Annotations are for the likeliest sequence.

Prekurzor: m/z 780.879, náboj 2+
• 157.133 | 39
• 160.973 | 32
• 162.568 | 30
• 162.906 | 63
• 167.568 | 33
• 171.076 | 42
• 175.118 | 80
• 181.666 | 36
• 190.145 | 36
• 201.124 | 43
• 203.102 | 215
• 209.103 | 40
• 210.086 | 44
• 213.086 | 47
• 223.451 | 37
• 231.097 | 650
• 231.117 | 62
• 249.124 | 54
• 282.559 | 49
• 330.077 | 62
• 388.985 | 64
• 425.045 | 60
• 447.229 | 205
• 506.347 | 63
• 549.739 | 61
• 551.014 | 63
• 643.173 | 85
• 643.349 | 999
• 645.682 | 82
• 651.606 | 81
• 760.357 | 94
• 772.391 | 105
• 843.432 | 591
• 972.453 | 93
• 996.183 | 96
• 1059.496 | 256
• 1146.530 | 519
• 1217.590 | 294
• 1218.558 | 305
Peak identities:
y1 +R	175.118
y5	447.229
y7 +PV	643.349
y8 +E	772.391
y9 +A	843.432
y11 +SE	1059.496
y12 +S	1146.530
b2 +TE	231.097
b2-H2O	213.086
a2	203.102
Call: TEIASSEAEPVGGASR
Confidence in the match: confident, 99%
Modifications: none | Formula: C63H105N19O27 | Explained intensity: 63% | Cleavages seen: 8 of 15 | Neutral mass: 1559.743 Da | Residues the ladder does not order: T1-E2, I3-A4, S6-E7, P10-V11, G12-S15

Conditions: The sample: organism: Carassius carassius. Protein cleavage by trypsin. Data acquired on Q Exactive.